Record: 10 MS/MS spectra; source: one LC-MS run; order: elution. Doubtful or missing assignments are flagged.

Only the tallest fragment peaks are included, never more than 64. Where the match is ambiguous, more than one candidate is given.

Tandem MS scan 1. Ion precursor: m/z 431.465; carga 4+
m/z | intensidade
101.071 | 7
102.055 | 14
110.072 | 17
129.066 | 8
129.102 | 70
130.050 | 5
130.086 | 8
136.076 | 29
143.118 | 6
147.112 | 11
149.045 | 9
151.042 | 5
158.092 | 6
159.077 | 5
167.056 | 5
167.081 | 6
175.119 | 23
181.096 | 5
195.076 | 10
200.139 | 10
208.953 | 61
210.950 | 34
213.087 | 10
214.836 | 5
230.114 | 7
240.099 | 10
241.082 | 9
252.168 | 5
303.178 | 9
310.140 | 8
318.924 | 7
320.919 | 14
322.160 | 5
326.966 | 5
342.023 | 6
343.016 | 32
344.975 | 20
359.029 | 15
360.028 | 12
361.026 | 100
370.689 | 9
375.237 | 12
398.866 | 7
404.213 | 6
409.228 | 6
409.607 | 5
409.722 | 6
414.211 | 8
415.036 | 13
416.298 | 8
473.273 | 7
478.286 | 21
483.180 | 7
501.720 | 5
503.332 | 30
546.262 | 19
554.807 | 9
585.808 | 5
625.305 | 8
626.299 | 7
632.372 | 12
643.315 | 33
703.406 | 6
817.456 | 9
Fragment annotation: 147.112 is y1 +K; 416.298 is y3 +LR; 503.332 is y4 +S; 252.168 is y4++; 632.372 is y5 +E; 703.406 is y6 +A; 817.456 is y7 +N; 409.228 is y7++; 473.273 is y8++ +K; 554.807 is y9++ +Y; 129.102 is y1-H2O; 130.086 is y1-NH3; 200.139 is y3-NH3++; 240.099 is b2-H2O; 241.082 is b2-NH3; 483.180 is b4-H2O; 501.720 is b8-H2O++; 101.071 is a1; 230.114 is a2; 102.055 is imm E; 136.076 is imm Y
Interpretation: QEQDNYKNAESLRK
Probability correct: 99%
Next best: n/a

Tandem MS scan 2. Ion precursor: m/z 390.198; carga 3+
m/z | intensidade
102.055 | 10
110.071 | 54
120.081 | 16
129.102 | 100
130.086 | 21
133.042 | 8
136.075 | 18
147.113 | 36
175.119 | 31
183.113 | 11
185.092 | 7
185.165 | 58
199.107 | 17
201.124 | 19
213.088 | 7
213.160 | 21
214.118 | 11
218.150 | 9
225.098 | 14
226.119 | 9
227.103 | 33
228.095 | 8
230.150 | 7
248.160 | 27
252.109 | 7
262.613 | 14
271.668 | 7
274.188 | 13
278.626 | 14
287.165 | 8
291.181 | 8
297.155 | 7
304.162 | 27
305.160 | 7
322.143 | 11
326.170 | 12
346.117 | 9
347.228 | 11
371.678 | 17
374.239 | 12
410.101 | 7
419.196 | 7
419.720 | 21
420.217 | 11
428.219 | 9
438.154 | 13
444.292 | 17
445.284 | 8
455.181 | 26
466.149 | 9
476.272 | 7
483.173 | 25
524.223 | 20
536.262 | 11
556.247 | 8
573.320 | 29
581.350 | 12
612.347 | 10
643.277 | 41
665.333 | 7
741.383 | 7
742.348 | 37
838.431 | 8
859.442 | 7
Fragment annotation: 147.113 is y1 +K; 248.160 is y2 +T; 347.228 is y3 +V; 476.272 is y4 +E; 573.320 is y5 +P; 287.165 is y5++; 346.117 is b3 +C[+57.0215]AN; 483.173 is b4 +H; 129.102 is y1-H2O; 130.086 is y1-NH3; 230.150 is y2-H2O; 466.149 is b4-NH3; 133.042 is a1; 455.181 is a4; 326.170 is int. PEV; 102.055 is imm E; 110.071 is imm H
Interpretation: C[+57.0215]ANHLPEVTK
Probability correct: 99%
Next best: n/a

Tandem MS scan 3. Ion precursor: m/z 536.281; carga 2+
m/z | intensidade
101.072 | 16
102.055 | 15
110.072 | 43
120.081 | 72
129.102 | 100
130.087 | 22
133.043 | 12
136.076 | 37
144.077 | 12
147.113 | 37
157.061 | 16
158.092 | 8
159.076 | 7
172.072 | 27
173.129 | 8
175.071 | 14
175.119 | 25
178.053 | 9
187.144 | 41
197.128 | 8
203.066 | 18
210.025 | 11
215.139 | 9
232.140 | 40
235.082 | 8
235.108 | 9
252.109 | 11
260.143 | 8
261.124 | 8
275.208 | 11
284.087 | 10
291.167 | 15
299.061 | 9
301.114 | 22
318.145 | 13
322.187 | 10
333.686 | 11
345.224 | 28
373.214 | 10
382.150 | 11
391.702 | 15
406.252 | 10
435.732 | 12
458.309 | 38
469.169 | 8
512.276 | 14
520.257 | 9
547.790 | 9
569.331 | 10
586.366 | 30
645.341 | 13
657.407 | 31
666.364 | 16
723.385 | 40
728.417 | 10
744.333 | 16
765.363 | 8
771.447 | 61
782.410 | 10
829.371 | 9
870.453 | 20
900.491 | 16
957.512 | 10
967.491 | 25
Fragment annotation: 175.119 is y1 +R; 232.140 is y2 +G; 345.224 is y3 +L; 458.309 is y4 +L; 586.366 is y5 +Q; 657.407 is y6 +A; 771.447 is y7 +N; 900.491 is y8 +E; 957.512 is y9 +G; 172.072 is b2 +NG; 301.114 is b3 +E; 158.092 is y1-NH3; 284.087 is b3-NH3; 469.169 is b5-NH3; 144.077 is a2; 101.072 is imm Q; 102.055 is imm E
Interpretation: NGENAQLLGR
Probability correct: 99%
Next best: n/a

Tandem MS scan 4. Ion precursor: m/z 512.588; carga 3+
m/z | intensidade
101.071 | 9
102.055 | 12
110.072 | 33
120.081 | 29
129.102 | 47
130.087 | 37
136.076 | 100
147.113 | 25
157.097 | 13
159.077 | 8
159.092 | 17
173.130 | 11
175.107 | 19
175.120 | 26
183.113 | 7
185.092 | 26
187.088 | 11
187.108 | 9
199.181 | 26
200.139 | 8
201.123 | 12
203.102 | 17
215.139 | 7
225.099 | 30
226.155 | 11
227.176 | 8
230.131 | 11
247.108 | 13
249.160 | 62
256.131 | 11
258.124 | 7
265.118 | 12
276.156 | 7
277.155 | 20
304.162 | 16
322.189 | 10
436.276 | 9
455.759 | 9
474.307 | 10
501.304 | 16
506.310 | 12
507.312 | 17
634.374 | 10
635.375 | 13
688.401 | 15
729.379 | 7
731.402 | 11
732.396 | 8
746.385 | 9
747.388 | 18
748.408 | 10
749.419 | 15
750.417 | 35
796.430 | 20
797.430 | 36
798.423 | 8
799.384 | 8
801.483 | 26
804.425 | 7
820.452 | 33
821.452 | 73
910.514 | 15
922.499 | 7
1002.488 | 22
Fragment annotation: 147.113 is y1 +K; 276.156 is y2 +E; 501.304 is y4 +PK; 1002.488 is y9; 277.155 is b2 +LY; 129.102 is y1-H2O; 130.087 is y1-NH3; 249.160 is a2; 102.055 is imm E; 136.076 is imm Y; 159.092 is imm W
Interpretation: LYAWGNSENPKEK
Probability correct: 90%
Next best: n/a

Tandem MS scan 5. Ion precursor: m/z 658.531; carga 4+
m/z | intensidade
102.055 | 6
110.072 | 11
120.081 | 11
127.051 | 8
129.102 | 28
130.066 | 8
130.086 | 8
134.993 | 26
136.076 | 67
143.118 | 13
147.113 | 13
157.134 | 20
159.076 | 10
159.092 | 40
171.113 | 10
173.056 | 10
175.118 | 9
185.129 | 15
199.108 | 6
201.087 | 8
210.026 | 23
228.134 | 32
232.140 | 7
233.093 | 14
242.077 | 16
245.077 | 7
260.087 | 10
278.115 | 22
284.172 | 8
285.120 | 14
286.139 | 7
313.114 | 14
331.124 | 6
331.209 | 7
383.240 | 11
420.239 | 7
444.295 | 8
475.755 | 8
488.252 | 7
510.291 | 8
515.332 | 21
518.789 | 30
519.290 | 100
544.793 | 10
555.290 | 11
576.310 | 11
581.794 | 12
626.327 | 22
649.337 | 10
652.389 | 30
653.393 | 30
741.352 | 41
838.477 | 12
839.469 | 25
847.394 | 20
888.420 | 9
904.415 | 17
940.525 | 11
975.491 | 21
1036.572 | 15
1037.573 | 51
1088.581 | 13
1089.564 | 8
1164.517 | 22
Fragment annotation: 147.113 is y1 +K; 383.240 is y3 +HV; 555.290 is y5 +GD; 626.327 is y6 +A; 741.352 is y7 +D; 904.415 is y8 +Y; 173.056 is b2 +GD; 260.087 is b3 +S; 331.124 is b4 +A; 129.102 is y1-H2O; 130.086 is y1-NH3; 242.077 is b3-H2O; 313.114 is b4-H2O; 110.072 is imm H; 136.076 is imm Y; 159.092 is imm W
Interpretation: GDSAVNDGDSGHDLSGGWYDAGDHVK
Probability correct: 90%
Next best: n/a
Likely also present: YNPTWHAIVGR [z=2] - 175.118 is y1; 232.140 is y2; 278.115 is b2; 331.209 is y3; 444.295 is y4; 515.332 is y5; 652.389 is y6; 1036.572 is y9

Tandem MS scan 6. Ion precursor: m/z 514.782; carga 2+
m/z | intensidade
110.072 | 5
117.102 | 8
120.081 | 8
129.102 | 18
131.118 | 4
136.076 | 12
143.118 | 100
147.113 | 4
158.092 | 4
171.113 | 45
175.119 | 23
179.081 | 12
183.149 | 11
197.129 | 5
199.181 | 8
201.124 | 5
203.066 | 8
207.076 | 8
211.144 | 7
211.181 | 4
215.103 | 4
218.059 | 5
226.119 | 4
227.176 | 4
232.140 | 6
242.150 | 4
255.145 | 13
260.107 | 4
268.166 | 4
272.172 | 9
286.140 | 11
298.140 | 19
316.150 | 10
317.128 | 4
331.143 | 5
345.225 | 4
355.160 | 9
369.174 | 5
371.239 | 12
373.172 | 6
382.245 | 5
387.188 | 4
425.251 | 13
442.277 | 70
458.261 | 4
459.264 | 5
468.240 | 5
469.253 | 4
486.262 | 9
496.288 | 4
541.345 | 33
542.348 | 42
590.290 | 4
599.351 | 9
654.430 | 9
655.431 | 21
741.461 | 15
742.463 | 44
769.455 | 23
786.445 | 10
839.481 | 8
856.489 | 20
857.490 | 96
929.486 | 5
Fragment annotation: 175.119 is y1 +R; 272.172 is y2 +P; 371.239 is y3 +V; 486.262 is y4 +D; 599.351 is y5 +L; 769.455 is y7 +GL; 929.486 is y8 +C[+57.0215]; 260.107 is b2 +VC[+57.0215]; 317.128 is b3 +G; 158.092 is y1-NH3; 255.145 is y2-NH3
Interpretation: VC[+57.0215]GLLDVPR
Probability correct: 90%
Next best: n/a

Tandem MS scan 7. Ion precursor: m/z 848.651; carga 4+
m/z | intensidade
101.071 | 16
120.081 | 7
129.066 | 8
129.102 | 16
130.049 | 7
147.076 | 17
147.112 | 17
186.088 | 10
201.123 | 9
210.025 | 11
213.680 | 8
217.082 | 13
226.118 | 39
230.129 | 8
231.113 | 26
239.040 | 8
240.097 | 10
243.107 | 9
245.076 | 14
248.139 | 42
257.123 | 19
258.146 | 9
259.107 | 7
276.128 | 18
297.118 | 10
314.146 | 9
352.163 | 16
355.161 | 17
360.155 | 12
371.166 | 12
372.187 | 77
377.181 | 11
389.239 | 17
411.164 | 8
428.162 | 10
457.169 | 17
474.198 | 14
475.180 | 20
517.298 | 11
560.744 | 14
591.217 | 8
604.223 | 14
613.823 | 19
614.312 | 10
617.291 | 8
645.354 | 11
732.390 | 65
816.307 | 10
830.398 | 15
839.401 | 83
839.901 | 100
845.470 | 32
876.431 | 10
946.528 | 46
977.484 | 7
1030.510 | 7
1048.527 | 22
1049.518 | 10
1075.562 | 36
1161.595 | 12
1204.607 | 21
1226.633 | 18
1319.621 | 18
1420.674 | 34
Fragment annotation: 147.076 is y1 +Q; 372.187 is y3 +PQ; 257.123 is b2 +QQ; 314.146 is b3 +G; 129.066 is y1-H2O; 130.049 is y1-NH3; 355.161 is y3-NH3; 240.097 is b2-NH3; 297.118 is b3-NH3; 428.162 is b4-NH3; 591.217 is b5-NH3; 101.071 is a1
Interpretation: QQGMYQQANAILAQHQQQQAAAGGQQGGQPQQ
Probability correct: 60%
Next best: n/a
Likely also present: QFTDEETLSQQLEK [z=2] - 147.112 is y1; 377.181 is b3; 389.239 is y3; 517.298 is y4; 645.354 is y5; 732.390 is y6; 845.470 is y7; 1075.562 is y9; 1204.607 is y10; 1420.674 is y12

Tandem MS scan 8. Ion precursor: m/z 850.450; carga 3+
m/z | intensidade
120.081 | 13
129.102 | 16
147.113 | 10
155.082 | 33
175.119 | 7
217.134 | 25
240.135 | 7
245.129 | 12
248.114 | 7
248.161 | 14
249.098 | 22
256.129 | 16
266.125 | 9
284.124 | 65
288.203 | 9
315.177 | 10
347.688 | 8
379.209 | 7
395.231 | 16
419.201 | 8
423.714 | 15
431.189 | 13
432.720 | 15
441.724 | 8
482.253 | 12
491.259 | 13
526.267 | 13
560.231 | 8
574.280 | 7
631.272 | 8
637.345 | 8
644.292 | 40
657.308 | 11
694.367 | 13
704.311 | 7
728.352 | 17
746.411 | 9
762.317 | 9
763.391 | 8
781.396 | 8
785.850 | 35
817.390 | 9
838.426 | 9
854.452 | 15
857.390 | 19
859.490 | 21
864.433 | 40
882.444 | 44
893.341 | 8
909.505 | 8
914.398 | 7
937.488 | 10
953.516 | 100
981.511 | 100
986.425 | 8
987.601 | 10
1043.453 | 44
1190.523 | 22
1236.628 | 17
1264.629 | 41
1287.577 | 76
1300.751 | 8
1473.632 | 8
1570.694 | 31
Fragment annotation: 175.119 is y1 +R; 288.203 is y2 +L; 746.411 is y6; 859.490 is y7 +L; 1300.751 is y11; 266.125 is b2 +QH; 379.209 is b3 +L; 248.114 is b2-H2O; 249.098 is b2-NH3; 419.201 is b4-NH3; 245.129 is b5-H2O++
Interpretation: QHLGASGPDTADVEALKLEVTELR
Probability correct: 90%
Next best: n/a

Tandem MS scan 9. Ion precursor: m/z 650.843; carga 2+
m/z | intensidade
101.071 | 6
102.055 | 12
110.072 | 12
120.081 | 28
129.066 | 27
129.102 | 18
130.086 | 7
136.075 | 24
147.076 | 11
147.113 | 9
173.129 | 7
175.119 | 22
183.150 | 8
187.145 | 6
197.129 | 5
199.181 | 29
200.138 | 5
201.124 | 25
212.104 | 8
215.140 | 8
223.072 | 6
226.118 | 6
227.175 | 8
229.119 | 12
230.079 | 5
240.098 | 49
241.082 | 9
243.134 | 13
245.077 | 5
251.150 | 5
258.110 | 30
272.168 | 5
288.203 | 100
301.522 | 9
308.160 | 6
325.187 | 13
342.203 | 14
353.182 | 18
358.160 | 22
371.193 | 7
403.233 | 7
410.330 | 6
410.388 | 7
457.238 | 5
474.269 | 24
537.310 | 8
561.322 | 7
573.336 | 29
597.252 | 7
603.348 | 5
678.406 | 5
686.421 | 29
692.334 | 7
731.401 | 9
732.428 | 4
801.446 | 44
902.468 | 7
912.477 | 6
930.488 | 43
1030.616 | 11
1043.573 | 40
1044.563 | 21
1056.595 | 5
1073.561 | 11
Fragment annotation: 175.119 is y1 +R; 288.203 is y2 +L; 403.233 is y3 +D; 474.269 is y4 +A; 573.336 is y5 +V; 686.421 is y6 +L; 801.446 is y7 +D; 930.488 is y8 +E; 1043.573 is y9 +L; 258.110 is b2 +EQ; 371.193 is b3 +L; 457.238 is y4-NH3; 912.477 is y8-H2O; 240.098 is b2-H2O; 241.082 is b2-NH3; 353.182 is b3-H2O; 597.252 is b5-H2O; 102.055 is a1; 201.124 is int. DL-CO; 215.140 is int. LE-CO; 229.119 is int. DL; 243.134 is int. LE; 245.077 is int. ED; 358.160 is int. LED; 101.071 is imm Q
Interpretation: EQLEDLVADLR
Probability correct: 99%
Next best: n/a

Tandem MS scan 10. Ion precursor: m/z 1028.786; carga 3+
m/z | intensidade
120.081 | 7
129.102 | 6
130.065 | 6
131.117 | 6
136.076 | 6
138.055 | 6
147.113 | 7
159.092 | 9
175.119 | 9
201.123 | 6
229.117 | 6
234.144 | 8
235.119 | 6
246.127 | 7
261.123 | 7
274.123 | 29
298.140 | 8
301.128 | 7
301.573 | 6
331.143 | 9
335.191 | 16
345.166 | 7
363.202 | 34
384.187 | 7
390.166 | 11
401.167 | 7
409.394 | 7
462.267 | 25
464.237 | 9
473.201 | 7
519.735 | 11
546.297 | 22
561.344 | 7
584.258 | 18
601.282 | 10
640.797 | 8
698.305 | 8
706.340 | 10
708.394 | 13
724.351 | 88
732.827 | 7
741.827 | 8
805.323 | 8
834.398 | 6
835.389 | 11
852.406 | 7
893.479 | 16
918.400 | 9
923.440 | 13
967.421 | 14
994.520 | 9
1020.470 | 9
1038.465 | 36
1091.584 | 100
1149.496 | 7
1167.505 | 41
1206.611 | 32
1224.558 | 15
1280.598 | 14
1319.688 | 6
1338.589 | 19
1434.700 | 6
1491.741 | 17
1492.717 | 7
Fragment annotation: 147.113 is y1 +K; 234.144 is y2 +S; 335.191 is y3 +T; 464.237 is y4 +E; 724.351 is y6 +PY; 852.406 is y7 +Q; 923.440 is y8 +A; 1038.465 is y9 +D; 519.735 is y9++; 1224.558 is y10 +W; 1338.589 is y11 +N; 274.123 is b2 +IC[+57.0215]; 918.400 is b7; 129.102 is y1-H2O; 159.092 is y3-H2O++; 706.340 is y6-H2O; 834.398 is y7-H2O; 835.389 is y7-NH3; 1020.470 is y9-H2O; 246.127 is a2; 331.143 is int. C[+57.0215]LG; 390.166 is int. PYE; 136.076 is imm Y
Interpretation: IC[+57.0215]LGC[+57.0215]WQMNGNNANINWDAQPYETSK
Probability correct: 90%
Next best: n/a
Likely also present: HPQPSFGTDAEIDSLGDLDPTGQFVVSTR [z=3] - 175.119 is y1; 235.119 is b2; 462.267 is y4; 893.479 is y8; 967.421 is b9; 1091.584 is y10; 1167.505 is b11; 1206.611 is y11; 1319.688 is y12; 1491.741 is y14

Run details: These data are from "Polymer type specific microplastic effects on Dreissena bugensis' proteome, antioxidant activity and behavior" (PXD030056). The material is from Dreissena rostriformis bugensis. Quagga mussels (Dreissena bugensis) were exposed for nine days to microplastic particles of polyamide, polyethylene terephthalate, polystyrene or polylactic acid, or to ground mussel shell as a natural particle control. Behaviour, antioxidant enzyme activity and the digestive gland proteome were compared between exposure groups. Cleavage enzyme: trypsin. Instrument for these spectra: Q Exactive HF-X.